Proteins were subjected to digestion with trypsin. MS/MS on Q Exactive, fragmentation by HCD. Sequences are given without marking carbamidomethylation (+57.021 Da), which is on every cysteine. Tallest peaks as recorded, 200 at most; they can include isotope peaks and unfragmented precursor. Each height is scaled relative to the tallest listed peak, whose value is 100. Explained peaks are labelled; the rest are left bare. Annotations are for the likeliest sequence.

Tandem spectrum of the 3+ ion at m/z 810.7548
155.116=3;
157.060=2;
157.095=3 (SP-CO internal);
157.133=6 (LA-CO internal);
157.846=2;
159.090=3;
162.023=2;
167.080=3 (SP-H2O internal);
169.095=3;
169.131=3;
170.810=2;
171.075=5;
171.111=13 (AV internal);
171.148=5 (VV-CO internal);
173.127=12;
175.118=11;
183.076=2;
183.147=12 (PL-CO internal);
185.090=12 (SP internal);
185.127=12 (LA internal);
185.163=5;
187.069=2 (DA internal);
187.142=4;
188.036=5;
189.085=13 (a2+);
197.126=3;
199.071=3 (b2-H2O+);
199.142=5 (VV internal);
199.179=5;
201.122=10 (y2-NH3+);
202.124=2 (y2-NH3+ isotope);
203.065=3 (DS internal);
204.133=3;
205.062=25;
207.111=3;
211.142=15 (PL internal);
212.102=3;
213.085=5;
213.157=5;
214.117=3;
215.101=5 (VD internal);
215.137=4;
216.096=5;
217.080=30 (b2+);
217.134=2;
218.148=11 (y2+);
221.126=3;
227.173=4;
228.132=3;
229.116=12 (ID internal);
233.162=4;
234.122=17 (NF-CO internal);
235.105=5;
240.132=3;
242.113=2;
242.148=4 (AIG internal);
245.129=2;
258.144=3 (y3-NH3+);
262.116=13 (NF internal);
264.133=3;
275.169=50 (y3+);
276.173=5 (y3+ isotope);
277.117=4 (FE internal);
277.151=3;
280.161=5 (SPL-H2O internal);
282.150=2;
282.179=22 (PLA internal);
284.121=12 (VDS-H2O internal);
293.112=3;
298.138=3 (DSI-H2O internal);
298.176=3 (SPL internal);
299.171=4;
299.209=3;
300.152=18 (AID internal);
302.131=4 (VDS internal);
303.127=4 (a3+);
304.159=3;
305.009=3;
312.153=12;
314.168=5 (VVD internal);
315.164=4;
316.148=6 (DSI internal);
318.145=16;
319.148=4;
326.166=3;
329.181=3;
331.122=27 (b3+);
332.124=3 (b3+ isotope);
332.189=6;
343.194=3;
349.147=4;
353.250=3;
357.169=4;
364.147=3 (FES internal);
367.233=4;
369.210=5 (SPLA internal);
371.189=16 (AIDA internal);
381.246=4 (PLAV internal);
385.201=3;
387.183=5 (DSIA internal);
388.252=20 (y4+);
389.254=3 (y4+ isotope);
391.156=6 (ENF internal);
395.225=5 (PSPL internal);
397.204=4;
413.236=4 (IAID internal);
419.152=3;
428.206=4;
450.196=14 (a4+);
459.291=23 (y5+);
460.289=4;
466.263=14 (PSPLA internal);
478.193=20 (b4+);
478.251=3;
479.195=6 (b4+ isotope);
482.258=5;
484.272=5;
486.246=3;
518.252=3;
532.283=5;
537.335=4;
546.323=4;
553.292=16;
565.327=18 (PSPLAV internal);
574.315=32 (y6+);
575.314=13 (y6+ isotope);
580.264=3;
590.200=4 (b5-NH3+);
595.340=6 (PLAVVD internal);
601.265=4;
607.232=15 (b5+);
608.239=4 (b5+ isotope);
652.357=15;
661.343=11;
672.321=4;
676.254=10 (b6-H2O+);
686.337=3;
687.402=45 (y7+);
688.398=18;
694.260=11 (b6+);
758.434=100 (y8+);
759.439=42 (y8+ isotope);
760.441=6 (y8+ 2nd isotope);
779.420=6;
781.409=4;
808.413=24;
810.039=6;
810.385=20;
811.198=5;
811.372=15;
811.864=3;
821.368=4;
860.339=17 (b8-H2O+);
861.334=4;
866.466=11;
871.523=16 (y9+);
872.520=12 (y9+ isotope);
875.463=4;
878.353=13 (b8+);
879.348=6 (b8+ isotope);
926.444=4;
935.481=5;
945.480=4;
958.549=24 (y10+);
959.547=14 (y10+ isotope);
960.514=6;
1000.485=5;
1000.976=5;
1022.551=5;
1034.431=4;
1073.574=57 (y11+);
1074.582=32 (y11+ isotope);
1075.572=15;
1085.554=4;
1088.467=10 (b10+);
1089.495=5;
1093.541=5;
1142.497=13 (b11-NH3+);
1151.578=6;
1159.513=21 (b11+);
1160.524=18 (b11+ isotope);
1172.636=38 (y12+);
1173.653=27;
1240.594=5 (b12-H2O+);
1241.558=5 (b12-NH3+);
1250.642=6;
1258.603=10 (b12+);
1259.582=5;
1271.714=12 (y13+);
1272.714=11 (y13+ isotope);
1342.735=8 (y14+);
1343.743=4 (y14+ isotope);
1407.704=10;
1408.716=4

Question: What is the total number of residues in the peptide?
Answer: It has 24 residues.

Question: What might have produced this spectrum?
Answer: SENFESPSPLAVVDSIAIDAIGAK (99%)